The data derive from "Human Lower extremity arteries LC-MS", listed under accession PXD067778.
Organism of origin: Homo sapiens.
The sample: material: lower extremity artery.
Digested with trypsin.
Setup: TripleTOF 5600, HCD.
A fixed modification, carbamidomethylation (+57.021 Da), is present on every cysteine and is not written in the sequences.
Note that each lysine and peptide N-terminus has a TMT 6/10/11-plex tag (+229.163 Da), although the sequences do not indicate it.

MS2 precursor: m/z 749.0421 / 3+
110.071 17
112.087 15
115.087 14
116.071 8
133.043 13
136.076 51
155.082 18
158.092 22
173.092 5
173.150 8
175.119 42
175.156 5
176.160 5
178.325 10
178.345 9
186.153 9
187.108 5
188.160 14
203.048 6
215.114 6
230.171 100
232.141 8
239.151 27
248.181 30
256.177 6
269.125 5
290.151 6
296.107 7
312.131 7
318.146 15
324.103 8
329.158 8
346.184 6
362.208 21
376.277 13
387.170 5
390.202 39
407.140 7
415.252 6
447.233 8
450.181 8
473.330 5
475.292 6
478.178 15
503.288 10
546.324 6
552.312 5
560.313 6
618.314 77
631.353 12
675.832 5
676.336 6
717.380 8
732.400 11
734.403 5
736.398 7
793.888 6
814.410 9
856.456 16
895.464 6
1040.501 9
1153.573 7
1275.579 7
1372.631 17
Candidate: CIDVRPGYCYTALTNGR [0.99]
Theoretical neutral mass: 2244.0982 Da
Precursor mass error: +2.8 ppm
Intensity explained: 69%
Bonds covered: 14 of 16
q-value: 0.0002
Protein: Fibrillin-1 (FBN1, P35555)
Taxon: Homo sapiens
Annotated peaks: 175.12: y1; 232.14: y2; 346.18: y3; 447.23: y4; 560.31: y5; 631.35: y6; 732.40: y7; 895.46: y8; 1275.58: y11; 1372.63: y12; 814.41: y14++; 390.20: b1; 503.29: b2; 618.31: b3; 717.38: b4; 675.83: b9++; 158.09: y1-NH3; 215.11: y2-NH3; 329.16: y3-NH3; 856.46: b5-NH3; 362.21: a1; 475.29: a2; 155.08: internal PG; 173.09: internal TA; 256.18: internal VR; 296.11: internal YC-CO; 318.15: internal PGY; 324.10: internal YC; 478.18: internal PGYC; 112.09: immonium R-NH3; 133.04: immonium C(cam); 136.08: immonium Y; 230.17: cleaved tag; 676.34: b9++ 13C